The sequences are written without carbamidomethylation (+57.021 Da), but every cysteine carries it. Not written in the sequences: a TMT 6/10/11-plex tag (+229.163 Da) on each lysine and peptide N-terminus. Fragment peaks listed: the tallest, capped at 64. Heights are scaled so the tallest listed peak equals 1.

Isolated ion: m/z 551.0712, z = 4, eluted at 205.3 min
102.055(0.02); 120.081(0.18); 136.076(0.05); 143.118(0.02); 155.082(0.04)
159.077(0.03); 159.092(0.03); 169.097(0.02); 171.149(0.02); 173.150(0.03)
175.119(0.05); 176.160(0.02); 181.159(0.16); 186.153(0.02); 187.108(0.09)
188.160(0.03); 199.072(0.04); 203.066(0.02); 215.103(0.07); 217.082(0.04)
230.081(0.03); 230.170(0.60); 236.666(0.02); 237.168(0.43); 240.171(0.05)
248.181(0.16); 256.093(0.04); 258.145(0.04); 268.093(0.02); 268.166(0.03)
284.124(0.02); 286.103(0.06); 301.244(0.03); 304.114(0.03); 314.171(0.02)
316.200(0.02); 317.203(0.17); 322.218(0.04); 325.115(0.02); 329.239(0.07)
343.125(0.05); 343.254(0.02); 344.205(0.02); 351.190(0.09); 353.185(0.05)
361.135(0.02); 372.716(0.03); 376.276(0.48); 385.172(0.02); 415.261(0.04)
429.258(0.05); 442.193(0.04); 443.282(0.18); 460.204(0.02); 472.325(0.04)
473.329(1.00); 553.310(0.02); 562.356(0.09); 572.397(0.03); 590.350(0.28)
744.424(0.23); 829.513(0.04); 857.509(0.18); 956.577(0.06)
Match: VNFPGIVSDTGVVDVPK
How sure: confident, 99%
Modifications: only the fixed ones | Chemical formula: C95[13C]8H167N21[15N]2O29 | Calculated monoisotopic mass: 2200.2509 Da | Precursor mass error: +2.2 ppm | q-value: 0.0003 | Protein match: UBC core domain-containing protein (EMIHUDRAFT_416247, R1E340) | Protein positions: 88-104 | Taxon: Emiliania huxleyi | Neutral mass: 2200.256 Da
Marked peaks:
376.276	y1
473.329	y2
237.168	y2^2+
572.397	y3
329.239	b1
443.282	b2
590.350	b3
744.424	b5
857.509	b6
956.577	b7
301.244	a1
562.356	a3
829.513	a6
155.082	internal PG
159.077	internal TG
169.097	internal VS-18
187.108	internal VS
199.072	internal DT-18
203.066	internal SD
215.103	internal VD
217.082	internal DT
258.145	internal TGV
268.166	internal PGI
286.103	internal SDT-18
304.114	internal SDT
314.171	internal VVD
361.135	internal SDTG
120.081	imm. F
230.170	tag ion

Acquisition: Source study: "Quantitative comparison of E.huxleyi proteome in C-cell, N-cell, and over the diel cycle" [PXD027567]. The sample material stems from Emiliania huxleyi. The proteins were cleaved with trypsin. MS/MS on Q Exactive HF, fragmentation by HCD.